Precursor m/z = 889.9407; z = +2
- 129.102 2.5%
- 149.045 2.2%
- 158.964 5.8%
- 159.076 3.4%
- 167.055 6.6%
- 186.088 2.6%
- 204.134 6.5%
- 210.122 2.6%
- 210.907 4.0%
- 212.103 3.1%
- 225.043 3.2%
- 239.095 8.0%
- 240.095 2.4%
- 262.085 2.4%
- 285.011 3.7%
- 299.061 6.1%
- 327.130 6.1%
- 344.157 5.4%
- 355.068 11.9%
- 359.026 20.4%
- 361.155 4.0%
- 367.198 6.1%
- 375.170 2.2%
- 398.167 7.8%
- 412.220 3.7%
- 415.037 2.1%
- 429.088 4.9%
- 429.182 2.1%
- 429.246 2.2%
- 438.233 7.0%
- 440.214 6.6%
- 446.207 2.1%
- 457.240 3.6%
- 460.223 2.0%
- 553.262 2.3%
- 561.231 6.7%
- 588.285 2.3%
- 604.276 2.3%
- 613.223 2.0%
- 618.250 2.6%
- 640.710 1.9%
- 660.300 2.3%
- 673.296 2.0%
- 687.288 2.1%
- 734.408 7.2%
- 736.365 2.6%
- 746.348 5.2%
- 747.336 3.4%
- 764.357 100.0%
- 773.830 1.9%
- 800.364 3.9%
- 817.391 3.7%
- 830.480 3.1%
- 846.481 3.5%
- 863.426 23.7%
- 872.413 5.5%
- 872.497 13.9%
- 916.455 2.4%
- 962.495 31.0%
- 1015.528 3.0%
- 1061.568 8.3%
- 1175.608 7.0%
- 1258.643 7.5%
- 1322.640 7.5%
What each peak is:
y2: 204.134
y3: 367.198
y4: 438.233
y5: 553.262
y7: 764.357
y8: 863.426
y9: 962.495
y10: 1061.568
y11: 1175.608
y12: 1322.640
b2: 159.076
b4: 344.157
b5: 457.240
b6: 604.276
b8: 817.391
b9: 916.455
b10: 1015.528
y1-H2O: 129.102
y7-H2O: 746.348
y7-NH3: 747.336
y12-CH4SO: 1258.643
b3-H2O: 212.103
b4-NH3: 327.130
b5-NH3: 440.214
b8-NH3: 800.364
a5: 429.246
internal AN: 186.088
internal M(ox)N: 262.085
internal M(ox)NV: 361.155
internal NIM(ox): 375.170
internal PNDA: 398.167
internal ANIM(ox): 446.207
internal M(ox)NVV: 460.223
internal PNDAY: 561.231
internal PNDAYG: 618.250
Sequence: GTANIM(ox)NVVVPNDAYGK (99%)
Mods: oxidation on M6; Formula: C76H123N21O26S; Monoisotopic mass: 1777.8669 Da; Protein: Calcineurin-like phosphoesterase domain-containing protein (NCAV_1594, A0A2K5ASY1); Residues: 37-53; Taxon: Candidatus Nitrosocaldus; Precursor neutral mass: 1777.867 Da

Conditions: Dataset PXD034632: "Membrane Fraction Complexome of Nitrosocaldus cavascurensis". Sample organism: Candidatus Nitrosocaldus cavascurensis. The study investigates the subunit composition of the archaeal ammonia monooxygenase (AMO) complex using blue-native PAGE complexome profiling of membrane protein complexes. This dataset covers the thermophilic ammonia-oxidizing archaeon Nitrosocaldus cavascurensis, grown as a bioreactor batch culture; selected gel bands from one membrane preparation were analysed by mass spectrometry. Sample conditions: material: cell membrane fraction; medium: freshwater medium with 1 mM ammonium chloride and 1 mM pyruvate; setting: bioreactor batch culture at 68 °C, pH 7.0; extract: n-dodecyl-beta-D-maltoside solubilized membrane proteins, blue-native PAGE gel bands. Enzyme: trypsin. Measured on Q Exactive HF. Multiply charged fragments may be listed at their singly charged m/z, since the data were charge-deconvoluted.